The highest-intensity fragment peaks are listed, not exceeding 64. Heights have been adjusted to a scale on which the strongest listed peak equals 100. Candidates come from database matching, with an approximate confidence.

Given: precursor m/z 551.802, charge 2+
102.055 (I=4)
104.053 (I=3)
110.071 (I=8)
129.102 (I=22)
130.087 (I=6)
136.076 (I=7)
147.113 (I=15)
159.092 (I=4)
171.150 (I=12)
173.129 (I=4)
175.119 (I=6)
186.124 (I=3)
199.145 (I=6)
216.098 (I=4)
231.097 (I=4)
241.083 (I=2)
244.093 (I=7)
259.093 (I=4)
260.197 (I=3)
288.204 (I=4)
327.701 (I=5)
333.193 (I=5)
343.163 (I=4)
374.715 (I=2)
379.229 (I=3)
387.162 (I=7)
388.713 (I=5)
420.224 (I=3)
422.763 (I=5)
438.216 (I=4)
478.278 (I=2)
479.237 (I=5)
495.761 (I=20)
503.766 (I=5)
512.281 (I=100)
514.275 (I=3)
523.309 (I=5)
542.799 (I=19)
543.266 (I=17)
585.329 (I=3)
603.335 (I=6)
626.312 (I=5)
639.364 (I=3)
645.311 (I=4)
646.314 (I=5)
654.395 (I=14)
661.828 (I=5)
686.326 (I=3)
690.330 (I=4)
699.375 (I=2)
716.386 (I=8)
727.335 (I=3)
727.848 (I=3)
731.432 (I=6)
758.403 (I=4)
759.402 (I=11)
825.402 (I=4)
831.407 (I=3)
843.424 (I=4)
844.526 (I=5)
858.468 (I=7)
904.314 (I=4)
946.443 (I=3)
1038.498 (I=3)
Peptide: EELKDEVIK
Conf.: firm
Also possible: none
Modified residues: none
Theoretical neutral mass: 1101.5918 Da
Cleavages seen: 5 of 8
Observed mass: 1101.589 Da
Order taken from the database: D5-V7
Peak labels:
147.113	y1
260.197	y2
603.335	y5
731.432	y6
844.526	y7
422.763	y7 2+
259.093	b2
129.102	y1-H2O
130.087	y1-NH3
585.329	y5-H2O
478.278	y8-H2O 2+
241.083	b2-H2O
825.402	b7-H2O
102.055	a1
231.097	a2
542.799	precursor-H2O 2+
Probable co-eluting peptide: NEVIMNPQR (2+), giving y1 175.119, b2 244.093, b3 343.163, y4 514.275, y5 645.311, y6 758.403

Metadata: The study covers Nitratidesulfovibrio vulgaris str. Hildenborough and Methanococcus maripaludis S2. The sample: treatment: monoculture; material: whole cells; medium: CCMA medium, anaerobic, 37 °C; time: stationary phase. The proteins had been digested by trypsin. The measurements used Orbitrap Exploris 480 as the mass spectrometer and HCD for fragmentation.